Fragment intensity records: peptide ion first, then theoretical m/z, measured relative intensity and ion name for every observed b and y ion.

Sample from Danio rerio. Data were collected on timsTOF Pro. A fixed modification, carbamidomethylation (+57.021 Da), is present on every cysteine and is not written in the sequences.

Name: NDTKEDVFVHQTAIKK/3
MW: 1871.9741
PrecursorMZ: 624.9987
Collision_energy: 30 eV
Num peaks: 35
230.077 312 b2
230.114 520 b4²⁺
275.208 614 y2
331.125 406 b3
352.148 812 b6²⁺
388.292 458 y3
401.682 603 b7²⁺
413.251 999 y7²⁺
459.220 208 b4
459.329 395 y4
462.785 822 y8²⁺
524.751 708 b9²⁺
536.319 531 y9²⁺
560.377 500 y5
585.853 458 y10²⁺
588.262 364 b5
593.280 364 b10²⁺
643.367 510 y11²⁺
657.310 291 b11²⁺
688.435 312 y6
703.289 270 b6
707.833 333 b12²⁺
707.888 728 y12²⁺
743.352 593 b13²⁺
771.936 853 y13²⁺
799.894 926 b14²⁺
802.358 354 b7
822.459 583 y14²⁺
825.494 833 y7
863.942 572 b15²⁺
924.562 239 y8
949.426 94 b8
1048.495 510 b9
1185.553 219 b10
1285.726 239 y11

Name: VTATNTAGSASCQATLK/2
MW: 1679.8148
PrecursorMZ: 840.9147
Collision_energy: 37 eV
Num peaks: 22
260.197 500 y2
272.160 554 b3
361.245 749 y3
373.208 656 b4
432.282 492 y4
487.251 492 b5
560.340 234 y5
588.299 702 b6
659.336 281 b7
716.357 195 b8
720.371 999 y6
803.389 297 b9
807.403 640 y7
874.427 70 b10
878.440 390 y8
961.458 101 b11
965.472 421 y9
1022.494 500 y10
1093.531 476 y11
1194.578 289 y12
1308.621 78 y13
1409.669 70 y14

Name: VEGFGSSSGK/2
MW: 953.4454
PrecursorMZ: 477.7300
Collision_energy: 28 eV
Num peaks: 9
229.118 24 b2
286.140 235 b3
291.166 190 y3
378.198 107 y4
465.230 198 y5
522.252 696 y6
669.320 364 y7
726.342 999 y8
855.384 425 y9

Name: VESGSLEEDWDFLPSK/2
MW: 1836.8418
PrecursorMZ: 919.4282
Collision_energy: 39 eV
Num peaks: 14
229.118 400 b2
234.145 58 y2
316.150 264 b3
331.198 999 y3
373.172 200 b4
444.282 354 y4
460.204 213 b5
573.288 135 b6
591.350 258 y5
706.377 367 y6
892.456 180 y7
1007.483 129 y8
1136.526 213 y9
1507.659 168 b13

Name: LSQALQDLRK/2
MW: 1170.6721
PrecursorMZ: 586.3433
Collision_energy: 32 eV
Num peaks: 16
201.123 89 b2
303.214 126 y2
329.182 116 b3
400.219 347 b4
416.298 813 y3
513.303 35 b5
531.325 416 y4
641.362 96 b6
659.383 844 y5
756.389 59 b7
772.468 825 y6
843.505 999 y7
869.473 76 b8
971.563 210 y8
1025.574 68 b9
1058.595 76 y9

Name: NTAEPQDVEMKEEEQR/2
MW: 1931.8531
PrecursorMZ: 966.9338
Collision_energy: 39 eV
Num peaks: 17
216.098 388 b2
287.135 233 b3
303.178 437 y2
416.178 999 b4
432.220 359 y3
513.230 407 b5
561.263 126 y4
641.289 388 b6
690.305 369 y5
756.316 320 b7
818.400 495 y6
855.384 320 b8
949.441 223 y7
984.427 184 b9
1078.483 97 y8
1177.552 184 y9
1372.605 87 b12

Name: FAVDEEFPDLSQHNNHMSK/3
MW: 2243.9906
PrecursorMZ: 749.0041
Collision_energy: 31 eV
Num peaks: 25
219.113 484 b2
318.181 474 b3
365.185 216 y3
433.208 412 b4
434.198 577 y7²⁺
502.244 134 y4
541.743 587 y9²⁺
562.251 391 b5
598.285 463 y10²⁺
616.287 206 y5
691.293 93 b6
704.325 639 y12²⁺
730.330 206 y6
777.860 556 y13²⁺
838.362 299 b7
842.381 216 y14²⁺
867.389 391 y7
906.902 340 y15²⁺
964.416 340 y16²⁺
1006.434 422 b17²⁺
1013.950 299 y17²⁺
1049.468 536 y18²⁺
1049.950 999 b18²⁺
1050.442 566 b9
1082.480 216 y9

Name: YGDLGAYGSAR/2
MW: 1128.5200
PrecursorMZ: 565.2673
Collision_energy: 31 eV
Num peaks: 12
336.119 381 b3
390.210 129 y4
449.203 161 b4
506.225 164 b5
553.273 444 y5
577.262 31 b6
624.310 492 y6
681.331 999 y7
740.325 101 b7
794.416 150 y8
909.442 154 y9
966.464 171 y10